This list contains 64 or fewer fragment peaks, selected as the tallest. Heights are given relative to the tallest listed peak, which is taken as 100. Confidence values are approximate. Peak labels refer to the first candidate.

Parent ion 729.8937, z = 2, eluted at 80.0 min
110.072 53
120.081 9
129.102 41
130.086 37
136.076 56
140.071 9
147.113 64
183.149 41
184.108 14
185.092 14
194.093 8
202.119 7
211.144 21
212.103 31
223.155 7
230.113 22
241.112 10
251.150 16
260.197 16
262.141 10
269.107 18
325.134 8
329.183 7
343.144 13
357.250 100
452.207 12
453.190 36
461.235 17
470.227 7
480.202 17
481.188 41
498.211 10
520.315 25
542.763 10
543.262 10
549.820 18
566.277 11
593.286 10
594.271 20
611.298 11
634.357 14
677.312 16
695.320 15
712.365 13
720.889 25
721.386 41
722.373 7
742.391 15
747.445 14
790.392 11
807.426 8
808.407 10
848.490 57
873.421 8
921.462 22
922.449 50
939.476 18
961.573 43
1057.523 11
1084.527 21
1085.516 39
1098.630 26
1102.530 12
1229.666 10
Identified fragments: y1 = 147.113 | y2 = 260.197 | y3 = 357.250 | y4 = 520.315 | y5 = 634.357 | y6 = 747.445 | y7 = 848.490 | y8 = 961.573 | y9 = 1098.630 | y9++ = 549.820 | y10 = 1229.666 | b2 = 230.113 | b4 = 498.211 | b5 = 611.298 | b8 = 939.476 | b9 = 1102.530 | y1-H2O = 129.102 | y1-NH3 = 130.086 | b2-H2O = 212.103 | b3-H2O = 343.144 | b4-H2O = 480.202 | b4-NH3 = 481.188 | b5-H2O = 593.286 | b5-NH3 = 594.271 | b6-NH3 = 695.320 | b7-H2O = 807.426 | b7-NH3 = 808.407 | b8-H2O = 921.462 | b8-NH3 = 922.449 | b8-H2O++ = 461.235 | b9-H2O = 1084.527 | b9-NH3 = 1085.516 | b9-H2O++ = 542.763 | b9-NH3++ = 543.262 | a2 = 202.119 | prec-H2O++ = 720.889 | prec-NH3++ = 721.386 | int PI-CO = 183.149 | int PI = 211.144 | int HL-CO = 223.155 | int MH-CO = 241.112 | int HL = 251.150 | int MH = 269.107 | int TLN = 329.183 | imm. H = 110.072 | imm. Y = 136.076
Likeliest peptide: QTMHLTLNYPIK (very high)
Modifications: none | Elemental formula: C66H107N17O18S | Calculated monoisotopic mass: 1457.7701 Da | Precursor error: +1.9 ppm | Share of listed intensity explained: 84% | Bond coverage: 10 of 11 | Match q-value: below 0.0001 | Neutral mass: 1457.773 Da | Order not fixed by the main ion series: Q1-T2

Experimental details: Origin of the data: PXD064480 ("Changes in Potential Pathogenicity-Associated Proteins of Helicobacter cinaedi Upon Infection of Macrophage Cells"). Sample from Helicobacter cinaedi CCUG 18818 = ATCC BAA-847. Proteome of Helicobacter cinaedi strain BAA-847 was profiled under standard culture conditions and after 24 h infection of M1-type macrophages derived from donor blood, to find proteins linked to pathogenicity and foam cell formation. The sample: strain: ATCC BAA-847. Cleaved with trypsin. What were the spectra measured on? Q Exactive HF.